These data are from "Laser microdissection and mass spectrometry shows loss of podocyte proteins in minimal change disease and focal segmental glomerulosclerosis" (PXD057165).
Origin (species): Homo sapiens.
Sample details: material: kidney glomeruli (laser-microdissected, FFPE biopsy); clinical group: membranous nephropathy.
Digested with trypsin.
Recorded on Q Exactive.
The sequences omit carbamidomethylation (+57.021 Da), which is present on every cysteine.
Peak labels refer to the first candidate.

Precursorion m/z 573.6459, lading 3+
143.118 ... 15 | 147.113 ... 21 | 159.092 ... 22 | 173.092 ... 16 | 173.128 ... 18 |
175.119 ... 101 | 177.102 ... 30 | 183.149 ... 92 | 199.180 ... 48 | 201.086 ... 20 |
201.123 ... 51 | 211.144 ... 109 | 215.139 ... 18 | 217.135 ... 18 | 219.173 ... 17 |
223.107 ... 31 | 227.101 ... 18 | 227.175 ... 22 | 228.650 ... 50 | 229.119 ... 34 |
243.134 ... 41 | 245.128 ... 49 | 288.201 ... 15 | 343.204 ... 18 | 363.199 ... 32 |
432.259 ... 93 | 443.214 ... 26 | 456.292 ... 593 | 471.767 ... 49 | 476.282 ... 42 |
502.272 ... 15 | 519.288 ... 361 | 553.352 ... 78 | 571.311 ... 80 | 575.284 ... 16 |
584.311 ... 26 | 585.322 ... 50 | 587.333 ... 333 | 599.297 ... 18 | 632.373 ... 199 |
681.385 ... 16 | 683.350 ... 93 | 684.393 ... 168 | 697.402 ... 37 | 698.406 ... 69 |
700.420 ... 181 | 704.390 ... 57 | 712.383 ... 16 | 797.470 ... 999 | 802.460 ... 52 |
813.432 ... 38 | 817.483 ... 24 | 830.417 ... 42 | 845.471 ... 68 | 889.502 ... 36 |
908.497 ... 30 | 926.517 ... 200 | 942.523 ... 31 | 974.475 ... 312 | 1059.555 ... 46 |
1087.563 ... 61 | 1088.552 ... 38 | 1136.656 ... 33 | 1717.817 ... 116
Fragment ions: 175.119: y1 +R, 288.201: y2 +I, 432.259: y4 +GS, 519.288: y5 +S, 632.373: y6 +L, 889.502: y9 +SGL, 217.135: b3 2+ +RYI, 683.350: b5 +SY, 830.417: b6 +F, 974.475: b8 +SG, 1087.563: b9 +L, 502.272: b4-H2O
Likeliest peptide: RYISYFSGLLSGSIR
Est. probability: 0.99
Chemical formula: C79H123N21O22
Precursor mass error: +0.4 ppm
Bond coverage: 9 of 14
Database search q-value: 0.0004
From protein: Tensin-2 (TNS2, Q63HR2)
Species: Homo sapiens
Order not fixed by the main ion series: R1-I3, S4-Y5, S7-G8, G12-S13